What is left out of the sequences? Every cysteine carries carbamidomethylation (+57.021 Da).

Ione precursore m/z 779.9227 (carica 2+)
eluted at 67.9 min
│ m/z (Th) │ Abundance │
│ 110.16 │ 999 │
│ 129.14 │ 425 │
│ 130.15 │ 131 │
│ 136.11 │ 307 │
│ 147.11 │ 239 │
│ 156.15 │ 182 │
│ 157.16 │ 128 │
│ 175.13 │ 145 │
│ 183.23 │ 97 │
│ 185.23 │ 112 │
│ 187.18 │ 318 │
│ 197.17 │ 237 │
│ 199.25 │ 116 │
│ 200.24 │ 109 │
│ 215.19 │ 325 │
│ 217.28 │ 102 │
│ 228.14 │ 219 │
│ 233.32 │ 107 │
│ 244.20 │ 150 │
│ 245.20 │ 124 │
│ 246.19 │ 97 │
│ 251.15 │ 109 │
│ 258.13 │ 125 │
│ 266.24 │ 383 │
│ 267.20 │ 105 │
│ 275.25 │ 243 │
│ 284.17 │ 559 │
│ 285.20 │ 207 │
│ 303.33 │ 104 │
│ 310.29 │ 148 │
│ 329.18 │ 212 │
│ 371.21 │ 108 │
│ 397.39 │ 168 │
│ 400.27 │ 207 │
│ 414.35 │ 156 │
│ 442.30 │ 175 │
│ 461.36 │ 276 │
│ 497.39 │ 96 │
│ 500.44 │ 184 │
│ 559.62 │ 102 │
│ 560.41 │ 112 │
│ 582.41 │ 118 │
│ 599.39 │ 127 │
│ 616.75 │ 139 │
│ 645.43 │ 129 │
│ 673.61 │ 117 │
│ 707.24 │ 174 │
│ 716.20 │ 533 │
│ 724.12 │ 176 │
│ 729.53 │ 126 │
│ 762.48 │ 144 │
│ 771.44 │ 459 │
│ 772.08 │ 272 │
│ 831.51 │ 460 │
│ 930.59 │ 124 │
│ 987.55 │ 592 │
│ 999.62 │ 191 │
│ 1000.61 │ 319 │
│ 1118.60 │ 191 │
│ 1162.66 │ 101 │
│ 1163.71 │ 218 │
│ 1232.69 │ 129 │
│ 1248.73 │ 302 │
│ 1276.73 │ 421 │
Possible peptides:
1) ENRPFILEYLHK (prob. 0.95)
Chemical formula: C73H111N19O19
Precursor mass error: +0.3 ppm
Matched intensity: 29%
Bonds covered: 7 of 11
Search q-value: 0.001
Order not fixed by the main ion series: E1-N2, F5-E8
Explained peaks: {"110.16": "immonium H", "129.14": "y(1)-H2O", "136.11": "immonium Y", "147.11": "y(1)", "244.20": "b(2)", "266.24": "y(2)-H2O", "284.17": "y(2)", "397.39": "y(3)", "400.27": "b(3)", "497.39": "b(4)", "500.44": "b(8)++", "560.41": "y(4)", "999.62": "b(8)", "1162.66": "b(9)"}

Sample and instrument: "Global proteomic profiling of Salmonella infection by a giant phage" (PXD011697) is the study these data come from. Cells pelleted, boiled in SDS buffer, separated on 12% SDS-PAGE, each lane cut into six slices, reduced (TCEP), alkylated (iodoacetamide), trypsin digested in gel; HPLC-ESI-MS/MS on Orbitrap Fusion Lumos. Sample conditions: organism: Salmonella enterica serovar Typhimurium; material: cells; medium: M9CA medium with glucose. Digestion enzyme: trypsin. MS instrument: Orbitrap Fusion Lumos. Fragment m/z values are accurate only to about 0.5.